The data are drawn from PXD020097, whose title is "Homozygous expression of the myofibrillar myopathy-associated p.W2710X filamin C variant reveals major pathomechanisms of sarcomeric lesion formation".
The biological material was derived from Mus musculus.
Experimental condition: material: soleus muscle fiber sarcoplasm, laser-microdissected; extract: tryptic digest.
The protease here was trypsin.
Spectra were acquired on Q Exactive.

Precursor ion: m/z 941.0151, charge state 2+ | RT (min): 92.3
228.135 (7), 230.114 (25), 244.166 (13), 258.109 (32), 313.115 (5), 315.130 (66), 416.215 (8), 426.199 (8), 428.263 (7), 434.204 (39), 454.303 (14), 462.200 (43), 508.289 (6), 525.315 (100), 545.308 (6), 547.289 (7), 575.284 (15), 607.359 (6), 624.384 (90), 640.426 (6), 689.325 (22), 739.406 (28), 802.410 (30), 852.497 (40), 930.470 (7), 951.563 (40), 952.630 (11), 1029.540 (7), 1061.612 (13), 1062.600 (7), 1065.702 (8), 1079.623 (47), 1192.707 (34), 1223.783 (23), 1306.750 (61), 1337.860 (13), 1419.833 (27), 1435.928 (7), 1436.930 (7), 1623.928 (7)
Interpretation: [+57.0215]-AEGFINLQVIDVPGPVR, 0.70
Precursor neutral mass: 1880.016 Da
Fragment matches:
228.135 (7) (IN internal), 230.114 (25) (a2), 244.166 (13) (?), 258.109 (32) (b2), 313.115 (5) (?), 315.130 (66) (b3), 416.215 (8) (?), 426.199 (8) (?), 428.263 (7) (y4), 434.204 (39) (a4), 454.303 (14) (LQVI internal), 462.200 (43) (b4), 508.289 (6) (y5-NH3), 525.315 (100) (y5), 545.308 (6) (?), 547.289 (7) (a5), 575.284 (15) (b5), 607.359 (6) (y6-NH3), 624.384 (90) (y6), 640.426 (6) (?), 689.325 (22) (b6), 739.406 (28) (y7), 802.410 (30) (b7), 852.497 (40) (y8), 930.470 (7) (b8), 951.563 (40) (y9), 952.630 (11) (?), 1029.540 (7) (b9), 1061.612 (13) (y10-H2O), 1062.600 (7) (y10-NH3), 1065.702 (8) (?), 1079.623 (47) (y10), 1192.707 (34) (y11), 1223.783 (23) (?), 1306.750 (61) (y12), 1337.860 (13) (?), 1419.833 (27) (y13), 1435.928 (7) (?), 1436.930 (7) (?), 1623.928 (7) (y15)